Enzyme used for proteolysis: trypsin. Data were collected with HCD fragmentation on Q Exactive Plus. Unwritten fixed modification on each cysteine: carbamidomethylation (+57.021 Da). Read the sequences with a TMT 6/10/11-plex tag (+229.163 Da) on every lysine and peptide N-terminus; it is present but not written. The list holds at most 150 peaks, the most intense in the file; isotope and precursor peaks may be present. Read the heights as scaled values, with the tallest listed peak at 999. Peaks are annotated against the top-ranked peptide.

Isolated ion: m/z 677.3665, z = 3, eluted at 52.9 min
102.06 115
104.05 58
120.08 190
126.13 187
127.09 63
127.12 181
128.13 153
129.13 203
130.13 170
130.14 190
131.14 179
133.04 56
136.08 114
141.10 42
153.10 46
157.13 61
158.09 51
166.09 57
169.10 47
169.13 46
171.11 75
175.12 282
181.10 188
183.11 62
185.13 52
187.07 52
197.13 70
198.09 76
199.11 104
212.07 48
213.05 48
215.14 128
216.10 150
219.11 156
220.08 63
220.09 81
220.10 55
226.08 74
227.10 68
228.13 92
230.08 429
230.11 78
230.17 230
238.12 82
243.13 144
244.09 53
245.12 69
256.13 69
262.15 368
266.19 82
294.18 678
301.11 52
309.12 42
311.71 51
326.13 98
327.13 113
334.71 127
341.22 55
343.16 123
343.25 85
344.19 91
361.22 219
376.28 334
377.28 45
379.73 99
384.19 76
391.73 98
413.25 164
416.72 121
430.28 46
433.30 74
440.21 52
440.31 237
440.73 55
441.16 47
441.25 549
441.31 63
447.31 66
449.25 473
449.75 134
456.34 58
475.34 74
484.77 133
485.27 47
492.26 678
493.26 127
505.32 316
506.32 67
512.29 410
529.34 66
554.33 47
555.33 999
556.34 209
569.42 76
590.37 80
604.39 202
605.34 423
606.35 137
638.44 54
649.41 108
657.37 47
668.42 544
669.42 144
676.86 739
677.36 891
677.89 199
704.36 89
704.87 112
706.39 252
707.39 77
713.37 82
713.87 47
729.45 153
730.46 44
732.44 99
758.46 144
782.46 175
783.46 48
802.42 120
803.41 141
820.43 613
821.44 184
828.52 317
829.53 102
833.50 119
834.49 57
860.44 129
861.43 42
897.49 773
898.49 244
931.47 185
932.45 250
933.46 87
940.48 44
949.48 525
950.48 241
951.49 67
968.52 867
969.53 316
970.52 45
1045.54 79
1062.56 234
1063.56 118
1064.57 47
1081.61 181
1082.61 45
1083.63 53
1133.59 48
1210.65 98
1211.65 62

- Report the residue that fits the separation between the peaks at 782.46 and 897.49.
  Here the gap is 115.03, a match for aspartate (D) with its residue mass of 115.03.

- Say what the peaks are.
  102.06 immonium E; 104.05 immonium M; 126.13 reporter; 127.12 reporter; 128.13 reporter; 129.13 reporter; 130.13 reporter; 130.14 reporter; 131.14 reporter; 157.13 internal-AL-CO; 158.09 y1-NH3; 175.12 y1; 185.13 internal-AL; 187.07 internal-DA; 197.13 internal-TI-H2O; 198.09 internal-NT-H2O; 215.14 internal-TI; 216.10 internal-NT; 226.08 internal-EN-H2O; 228.13 internal-IN; 230.08 internal-ND; 230.17 whole tag; 238.12 y4-NH3²⁺; 243.13 internal-LE; 244.09 internal-EN; 245.12 y2-NH3; 262.15 y2; 301.11 internal-NDA; 343.16 internal-DIN; 344.19 y3-NH3; 361.22 y3; 440.31 b2; 492.26 y4; 493.26 y4 13C; 555.33 b3; 556.34 b3 13C; 605.34 y5; 668.42 b4; 669.42 b4 13C; 677.36 precursor³⁺; 706.39 y6; 707.39 y6 13C; 782.46 b5; 783.46 b5 13C; 802.42 y7-H2O; 803.41 y7-NH3; 820.43 y7; 821.44 y7 13C; 897.49 b6; 898.49 b6 13C; 931.47 y8-H2O; 932.45 y8-NH3; 933.46 y8-NH3 13C; 949.48 y8; 950.48 y8 13C; 968.52 b7; 969.53 b7 13C; 970.52 b7 13C2; 1045.54 y9-NH3; 1062.56 y9; 1063.56 y9 13C; 1064.57 y9 13C2; 1081.61 b8; 1082.61 b8 13C; 1133.59 y10; 1210.65 b9; 1211.65 b9 13C

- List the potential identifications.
  1. PLDINDALENTIMVSR [confident, 99%]

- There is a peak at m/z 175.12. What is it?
  What appears at m/z 175.12 is y1, namely the last residue (R), charge 1+.

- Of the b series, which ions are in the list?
  b2, b3, b4, b5, b6, b7, b8 and b9.

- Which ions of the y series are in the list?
  y1, y2, y3, y4, y5, y6, y7, y8, y9 and y10.